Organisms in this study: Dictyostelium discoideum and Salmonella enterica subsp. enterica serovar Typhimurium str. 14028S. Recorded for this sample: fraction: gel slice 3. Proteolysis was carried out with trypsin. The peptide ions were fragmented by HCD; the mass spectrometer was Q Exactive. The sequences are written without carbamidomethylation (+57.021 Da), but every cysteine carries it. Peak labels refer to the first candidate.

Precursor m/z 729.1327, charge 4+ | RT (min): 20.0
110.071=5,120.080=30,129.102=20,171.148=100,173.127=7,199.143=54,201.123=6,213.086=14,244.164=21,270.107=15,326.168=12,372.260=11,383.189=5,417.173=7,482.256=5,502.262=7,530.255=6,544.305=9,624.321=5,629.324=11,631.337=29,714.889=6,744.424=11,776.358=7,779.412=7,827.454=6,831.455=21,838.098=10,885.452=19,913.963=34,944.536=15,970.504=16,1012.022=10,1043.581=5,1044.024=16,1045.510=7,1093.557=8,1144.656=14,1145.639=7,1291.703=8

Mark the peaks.
y2 at 244.164, y3 at 372.260, y5 at 544.305, y6 at 631.337, y7 at 744.424, y8 at 831.455, y9 at 944.536, y11 at 1144.656, y13++ at 714.889, y14++ at 779.412, y16++ at 885.452, y17++ at 913.963, y18++ at 970.504, y19++ at 1044.024, y20++ at 1093.557, b2 at 199.143, b8 at 827.454, y1-H2O at 129.102, y19-CH4SO++ at 1012.022, a2 at 171.148, internal TV-CO at 173.127, internal TV at 201.123, internal PD at 213.086, internal GPD at 270.107, internal PDL at 326.168, internal GPDL at 383.189, internal FGPD at 417.173, imm(H) at 110.071, imm(F) at 120.080

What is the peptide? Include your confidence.
1. VVFGPDLVM(+15.99)LGPDEHFTVLSLSGDKPK [0.99]

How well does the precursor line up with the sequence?
Error in ppm: +0.8 (calculated m/z 729.1321).

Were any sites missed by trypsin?
No missed cleavages.

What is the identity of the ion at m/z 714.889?
The peak at m/z 714.889 comes from y13++, that is, the last 13 residues (HFTVLSLSGDKPK), charge 2+.

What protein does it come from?
Major vault protein alpha (mvpA, P34118, Dictyostelium discoideum), residues 465 to 491.